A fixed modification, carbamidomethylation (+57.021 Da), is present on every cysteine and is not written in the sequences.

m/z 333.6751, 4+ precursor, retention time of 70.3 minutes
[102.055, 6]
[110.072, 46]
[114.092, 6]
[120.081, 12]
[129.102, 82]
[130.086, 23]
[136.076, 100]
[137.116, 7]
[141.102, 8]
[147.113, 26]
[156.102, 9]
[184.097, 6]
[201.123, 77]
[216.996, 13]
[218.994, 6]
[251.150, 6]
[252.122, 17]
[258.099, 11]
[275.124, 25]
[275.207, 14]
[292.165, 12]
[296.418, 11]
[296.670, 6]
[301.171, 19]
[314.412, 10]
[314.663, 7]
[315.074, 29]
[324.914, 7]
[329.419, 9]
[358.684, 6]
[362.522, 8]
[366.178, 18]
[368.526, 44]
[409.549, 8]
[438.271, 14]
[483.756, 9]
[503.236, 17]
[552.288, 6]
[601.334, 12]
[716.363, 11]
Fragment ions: 147.113: y1 +K | 275.207: y2 +K | 438.271: y3 +Y | 601.334: y4 +Y | 301.171: y4²⁺ | 716.363: y5 +D | 358.684: y5²⁺ | 483.756: y7²⁺ +HI | 552.288: y8²⁺ +H | 368.526: y8³⁺ | 366.178: b3 +DIH | 503.236: b4 +H | 252.122: b4²⁺ | 129.102: y1-H2O | 130.086: y1-NH3 | 201.123: a2 | 329.419: prec-NH3⁴⁺ | 251.150: IH internal | 275.124: HH internal | 292.165: YK internal | 110.072: imm. H | 136.076: imm. Y
Candidates:
1) DIHHIDYYKK (0.99)
Elemental formula: C62H90N16O17 | Monoisotopic mass: 1330.6670 Da | Precursor error: +3.2 ppm | Cleavages seen: 8 of 9 | Protein: Fibroblast growth factor receptor 1 (FGFR1, P11362) | Protein's organism: Homo sapiens | Neutral mass: 1330.671 Da | Order not shown by the fragments: D1-I2

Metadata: The sample derives from Homo sapiens. Conditions of this sample: material: breast tumour tissue (FFPE) spiked with super-SILAC mix. Enzyme: trypsin. The method of fragmentation was HCD.